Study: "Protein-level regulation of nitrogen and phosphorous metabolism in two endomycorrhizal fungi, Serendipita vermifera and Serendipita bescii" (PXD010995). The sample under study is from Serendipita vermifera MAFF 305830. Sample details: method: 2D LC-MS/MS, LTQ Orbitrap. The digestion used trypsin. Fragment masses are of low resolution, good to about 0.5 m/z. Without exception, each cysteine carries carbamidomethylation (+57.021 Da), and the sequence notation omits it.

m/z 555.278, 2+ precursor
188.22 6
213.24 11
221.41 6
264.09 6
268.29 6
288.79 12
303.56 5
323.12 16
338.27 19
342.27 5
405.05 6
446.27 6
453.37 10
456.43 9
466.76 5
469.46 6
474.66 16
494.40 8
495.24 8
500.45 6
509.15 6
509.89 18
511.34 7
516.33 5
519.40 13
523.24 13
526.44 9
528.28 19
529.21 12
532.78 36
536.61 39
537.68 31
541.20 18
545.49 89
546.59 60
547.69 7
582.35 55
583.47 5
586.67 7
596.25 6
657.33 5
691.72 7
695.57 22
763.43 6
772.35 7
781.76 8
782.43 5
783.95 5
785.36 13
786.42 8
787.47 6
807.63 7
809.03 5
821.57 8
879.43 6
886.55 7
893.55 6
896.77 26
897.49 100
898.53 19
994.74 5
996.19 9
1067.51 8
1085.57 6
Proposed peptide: IVDSIEDYR (confidence 0.99)
Mods: none
Monoisotopic mass: 1108.5401 Da
Source protein: Glycosyltransferase family 4 protein (M408DRAFT_76867, A0A0C2X2T2)
Organism: Serendipita vermifera
Measured neutral mass: 1108.541 Da
Fragment assignments:
213.24,b2
338.27,y2
453.37,y3
500.45,a5
528.28,b5
582.35,y4
583.47,y4 iso1
657.33,b6
695.57,y5
772.35,b7
782.43,y6
879.43,y7-H2O
897.49,y7
898.53,y7 iso1